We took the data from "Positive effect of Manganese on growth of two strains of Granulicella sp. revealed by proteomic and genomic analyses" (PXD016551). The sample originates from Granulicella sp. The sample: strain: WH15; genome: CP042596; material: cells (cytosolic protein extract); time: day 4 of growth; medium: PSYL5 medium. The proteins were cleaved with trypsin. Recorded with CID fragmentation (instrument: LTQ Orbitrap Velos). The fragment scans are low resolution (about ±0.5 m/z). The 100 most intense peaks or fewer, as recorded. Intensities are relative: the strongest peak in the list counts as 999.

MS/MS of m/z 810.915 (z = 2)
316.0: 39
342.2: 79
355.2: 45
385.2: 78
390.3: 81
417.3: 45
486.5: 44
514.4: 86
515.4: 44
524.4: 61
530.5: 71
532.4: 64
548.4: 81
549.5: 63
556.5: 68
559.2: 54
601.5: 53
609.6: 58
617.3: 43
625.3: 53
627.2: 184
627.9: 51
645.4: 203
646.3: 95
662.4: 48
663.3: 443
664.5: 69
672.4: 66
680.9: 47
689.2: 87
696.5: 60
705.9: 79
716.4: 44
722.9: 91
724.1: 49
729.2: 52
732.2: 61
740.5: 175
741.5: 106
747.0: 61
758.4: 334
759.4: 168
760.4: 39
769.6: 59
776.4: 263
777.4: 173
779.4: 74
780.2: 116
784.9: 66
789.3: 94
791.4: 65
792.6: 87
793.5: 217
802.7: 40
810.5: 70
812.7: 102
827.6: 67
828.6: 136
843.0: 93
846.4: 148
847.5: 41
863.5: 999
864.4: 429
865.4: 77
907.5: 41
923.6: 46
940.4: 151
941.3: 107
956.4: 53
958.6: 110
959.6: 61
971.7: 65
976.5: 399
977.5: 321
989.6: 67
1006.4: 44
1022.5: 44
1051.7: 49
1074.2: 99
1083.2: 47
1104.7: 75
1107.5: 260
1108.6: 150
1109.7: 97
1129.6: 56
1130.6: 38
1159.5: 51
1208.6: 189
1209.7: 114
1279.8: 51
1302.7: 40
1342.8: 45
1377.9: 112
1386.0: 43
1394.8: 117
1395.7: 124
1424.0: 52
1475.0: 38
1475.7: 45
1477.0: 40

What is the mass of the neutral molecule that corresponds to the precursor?
1619.815 Da, the result of (m/z minus 1.00728) times 2.

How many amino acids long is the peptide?
Number of residues: 15.

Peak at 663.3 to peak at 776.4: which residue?
The peaks are 113.1 apart, matching leucine or isoleucine (L/I) with residue mass 113.1.

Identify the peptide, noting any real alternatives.
LIDATMISIDGTENK
Assignment confidence: almost certain, 99%

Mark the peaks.
b_3+ 342.2, a_4+ 385.2, y_3+ 390.3, b_5+ 514.4, y_5+ 548.4, a_6+ 617.3, b_6-H2O+ 627.2, b_6+ 645.4, y_6+ 663.3, y_6+ iso1 664.5, b_7-H2O+ 740.5, b_7-H2O+ iso1 741.5, b_7+ 758.4, y_7+ 776.4, b_8-H2O+ 827.6, y_8-NH3+ 846.4, y_8-NH3+ iso1 847.5, y_8+ 863.5, y_8+ iso1 864.4, b_9+ 958.6, y_9+ 976.5, y_10+ 1107.5, y_10+ iso1 1108.6, b_11+ 1130.6, y_11+ 1208.6, y_11+ iso1 1209.7, y_13+ 1394.8, y_13+ iso1 1395.7

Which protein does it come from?
Enolase (eno, A0A4Q0T1A9, Granulicella sibirica), residues 138 to 152.